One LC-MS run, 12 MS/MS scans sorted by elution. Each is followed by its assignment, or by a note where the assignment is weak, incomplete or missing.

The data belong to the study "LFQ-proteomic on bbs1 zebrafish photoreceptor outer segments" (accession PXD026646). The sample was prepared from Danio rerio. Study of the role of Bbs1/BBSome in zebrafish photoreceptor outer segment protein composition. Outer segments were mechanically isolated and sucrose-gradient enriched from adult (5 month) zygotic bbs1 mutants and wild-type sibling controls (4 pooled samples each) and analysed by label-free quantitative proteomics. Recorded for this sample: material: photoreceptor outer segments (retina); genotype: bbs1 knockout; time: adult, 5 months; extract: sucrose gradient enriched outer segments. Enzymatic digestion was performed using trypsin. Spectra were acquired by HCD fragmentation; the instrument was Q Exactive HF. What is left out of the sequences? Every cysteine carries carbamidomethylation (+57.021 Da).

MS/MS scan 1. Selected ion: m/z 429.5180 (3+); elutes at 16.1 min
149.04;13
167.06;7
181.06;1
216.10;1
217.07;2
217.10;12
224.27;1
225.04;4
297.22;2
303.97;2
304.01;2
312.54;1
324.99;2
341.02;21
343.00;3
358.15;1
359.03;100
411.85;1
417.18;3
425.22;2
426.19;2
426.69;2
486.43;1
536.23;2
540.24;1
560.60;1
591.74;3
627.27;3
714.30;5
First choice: SQGYHSSDYSR
Conf.: 90%
Not ruled out: none close
Fragment ions:
714.30,y6
417.18,y7-H2O^2
591.74,y10-NH3^2
627.27,y5
425.22,y3
536.23,y9^2
426.69,y7^2+i
426.19,y7^2
216.10,b2
540.24,y4

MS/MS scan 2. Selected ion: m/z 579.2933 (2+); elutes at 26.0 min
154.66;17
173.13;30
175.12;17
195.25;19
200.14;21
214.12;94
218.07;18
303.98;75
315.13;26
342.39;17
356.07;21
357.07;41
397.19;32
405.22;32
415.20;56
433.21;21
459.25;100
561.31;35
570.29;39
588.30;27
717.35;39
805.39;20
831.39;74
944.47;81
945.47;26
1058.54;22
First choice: VNLNEEPNTK
Conf.: 99%
Not ruled out: none close
Fragment ions:
459.25,y4
214.12,b2
944.47,y8
831.39,y7
570.29,b5
717.35,y6
588.30,y5
1058.54,y9

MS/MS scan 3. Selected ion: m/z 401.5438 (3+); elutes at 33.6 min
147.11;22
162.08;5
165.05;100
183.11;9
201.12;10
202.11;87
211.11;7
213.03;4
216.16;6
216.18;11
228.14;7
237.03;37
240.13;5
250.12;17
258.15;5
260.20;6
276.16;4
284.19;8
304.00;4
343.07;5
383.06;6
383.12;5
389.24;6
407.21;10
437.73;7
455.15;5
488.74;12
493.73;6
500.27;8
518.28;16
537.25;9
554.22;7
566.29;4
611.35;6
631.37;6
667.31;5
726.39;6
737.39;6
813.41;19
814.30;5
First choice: ASGLHSFEQVK
Conf.: 90%
Not ruled out: none close
Fragment ions:
147.11,y1
437.73,y7^2
737.39,y6
566.29,y10^2

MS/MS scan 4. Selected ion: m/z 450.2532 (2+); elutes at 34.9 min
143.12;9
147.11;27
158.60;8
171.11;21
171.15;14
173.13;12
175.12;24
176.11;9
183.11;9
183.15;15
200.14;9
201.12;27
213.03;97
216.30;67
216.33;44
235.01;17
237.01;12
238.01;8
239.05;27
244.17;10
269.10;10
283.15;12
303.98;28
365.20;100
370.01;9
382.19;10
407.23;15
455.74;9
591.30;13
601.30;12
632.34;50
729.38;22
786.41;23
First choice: LGPPQYPK
Conf.: 99%
Not ruled out: none close
Fragment ions:
365.20,y6^2
632.34,y5
147.11,y1
171.11,b2
407.23,y3
244.17,y2
143.12,a2

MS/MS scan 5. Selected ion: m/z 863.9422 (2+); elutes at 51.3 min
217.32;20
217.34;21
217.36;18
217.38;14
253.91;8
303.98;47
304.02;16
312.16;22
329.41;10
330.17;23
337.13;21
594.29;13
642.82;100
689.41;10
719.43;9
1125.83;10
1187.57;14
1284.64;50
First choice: ISELPPVSSEHVGGYR
Conf.: 60%
Not ruled out: something else (confidence 40%)
Fragment ions:
642.82,y12^2
1284.64,y12
330.17,b3
312.16,b3-H2O
1187.57,y11
594.29,y11^2

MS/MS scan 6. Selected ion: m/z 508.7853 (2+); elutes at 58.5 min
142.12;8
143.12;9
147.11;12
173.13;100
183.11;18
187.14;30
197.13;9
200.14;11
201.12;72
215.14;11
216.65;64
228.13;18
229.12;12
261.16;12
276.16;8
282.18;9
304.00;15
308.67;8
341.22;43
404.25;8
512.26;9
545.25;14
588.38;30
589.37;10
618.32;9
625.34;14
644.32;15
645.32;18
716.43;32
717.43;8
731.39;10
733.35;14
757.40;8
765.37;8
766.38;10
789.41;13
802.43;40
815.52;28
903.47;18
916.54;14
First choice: LTAEDLLNK
Conf.: 99%
Not ruled out: none close
Fragment ions:
802.43,y7
187.14,a2
903.47,y8
147.11,y1
261.16,y2
215.14,b2
731.39,y6
197.13,b2-H2O

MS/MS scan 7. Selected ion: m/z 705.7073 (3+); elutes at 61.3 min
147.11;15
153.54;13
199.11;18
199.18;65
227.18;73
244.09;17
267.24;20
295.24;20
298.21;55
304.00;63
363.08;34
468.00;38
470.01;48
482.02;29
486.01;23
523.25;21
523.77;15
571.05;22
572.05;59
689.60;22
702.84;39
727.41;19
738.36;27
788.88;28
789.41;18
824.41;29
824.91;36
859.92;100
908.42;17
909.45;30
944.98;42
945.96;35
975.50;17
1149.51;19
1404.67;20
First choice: LLAVAATAPSDSPNREEVFK
Conf.: 90%
Not ruled out: none close
Fragment ions:
859.92,y16^2
227.18,b2
199.18,a2
298.21,b3
944.98,y18^2
702.84,y12^2
824.91,y15^2+i
909.45,y17^2
824.41,y15^2
788.88,y14^2
738.36,y13^2
1404.67,y12
789.41,y6-H2O
147.11,y1

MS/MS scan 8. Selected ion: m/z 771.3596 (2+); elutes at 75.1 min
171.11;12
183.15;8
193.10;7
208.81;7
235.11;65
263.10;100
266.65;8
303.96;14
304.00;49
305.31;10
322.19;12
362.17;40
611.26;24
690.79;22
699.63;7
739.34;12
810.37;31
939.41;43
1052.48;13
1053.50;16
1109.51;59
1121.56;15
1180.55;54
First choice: DFVAGLEAQSFDDK
Conf.: 99%
Not ruled out: none close
Fragment ions:
263.10,b2
235.11,a2
1109.51,y10
1180.55,y11
939.41,y8
362.17,b3
810.37,y7
611.26,y5
1053.50,y9+i
1052.48,y9
171.11,int(VA)

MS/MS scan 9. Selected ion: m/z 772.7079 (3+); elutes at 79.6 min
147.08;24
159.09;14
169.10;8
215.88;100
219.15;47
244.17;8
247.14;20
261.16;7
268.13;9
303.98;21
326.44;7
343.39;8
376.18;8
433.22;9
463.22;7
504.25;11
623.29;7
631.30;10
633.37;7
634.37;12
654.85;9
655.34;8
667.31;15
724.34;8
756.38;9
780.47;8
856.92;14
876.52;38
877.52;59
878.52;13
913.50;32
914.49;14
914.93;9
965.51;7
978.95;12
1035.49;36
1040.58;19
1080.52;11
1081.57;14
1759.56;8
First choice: FVLEDGAHHMVDSNEISFIR
Conf.: 90%
Not ruled out: none close
Fragment ions:
219.15,a2
1035.49,y18^2
247.14,b2
667.31,b12-H2O^2
856.92,y15^2
978.95,y17^2
1080.52,y9
965.51,y8

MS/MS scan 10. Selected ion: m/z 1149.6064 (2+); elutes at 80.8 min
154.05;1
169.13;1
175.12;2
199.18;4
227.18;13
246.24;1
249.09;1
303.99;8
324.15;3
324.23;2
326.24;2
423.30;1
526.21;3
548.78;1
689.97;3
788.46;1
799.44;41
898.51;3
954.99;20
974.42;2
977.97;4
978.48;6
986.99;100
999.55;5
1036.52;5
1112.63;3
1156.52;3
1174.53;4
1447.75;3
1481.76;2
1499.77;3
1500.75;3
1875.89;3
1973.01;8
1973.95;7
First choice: IIVPPESDSM(ox)TLTVPGANLTAR
Conf.: 90%
Not ruled out: none close
Fragment ions:
986.99,y19^2
799.44,y8
954.99,y19-CH4SO^2
227.18,b2
978.48,y19-NH3^2
1036.52,y20^2
999.55,y10
199.18,a2
977.97,y19-H2O^2
526.21,int(PPESD)
898.51,y9
1875.89,y18
1112.63,y11
1447.75,y14
324.15,int(PPE)
1499.77,b14
175.12,y1
326.24,b3
1481.76,b14-H2O
423.30,b4
249.09,int(M(ox)T)

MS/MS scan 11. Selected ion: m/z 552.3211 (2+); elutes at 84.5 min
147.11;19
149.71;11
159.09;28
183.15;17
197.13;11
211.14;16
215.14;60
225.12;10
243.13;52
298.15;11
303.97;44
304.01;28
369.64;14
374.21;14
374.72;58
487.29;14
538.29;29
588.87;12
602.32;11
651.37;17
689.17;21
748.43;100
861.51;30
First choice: ELLPLYLDK
Conf.: 99%
Not ruled out: none close
Fragment ions:
748.43,y6
215.14,a2
374.72,y6^2
243.13,b2
861.51,y7
538.29,y4
147.11,y1
651.37,y5
183.15,int(LP-CO)
211.14,int(LP)
487.29,int(LPLY)
374.21,int(PLY)
602.32,int(PLYLD)
225.12,b2-H2O

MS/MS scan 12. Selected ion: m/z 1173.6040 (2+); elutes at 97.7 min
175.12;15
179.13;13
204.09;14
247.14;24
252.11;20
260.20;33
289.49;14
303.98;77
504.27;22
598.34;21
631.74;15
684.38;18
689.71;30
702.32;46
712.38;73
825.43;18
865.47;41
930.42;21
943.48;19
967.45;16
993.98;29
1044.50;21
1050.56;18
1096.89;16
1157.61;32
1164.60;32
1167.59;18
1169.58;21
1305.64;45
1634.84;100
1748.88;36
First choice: FVITHNPTNQTLDTFIEDLK
Conf.: 90%
Not ruled out: none close
Fragment ions:
1634.84,y14
712.38,b6
1305.64,y11-NH3
865.47,y7
1748.88,y15
260.20,y2
1164.60,prec-H2O^2
993.98,y17^2
247.14,b2
504.27,y4
598.34,b5
252.11,int(HN)
943.48,y16^2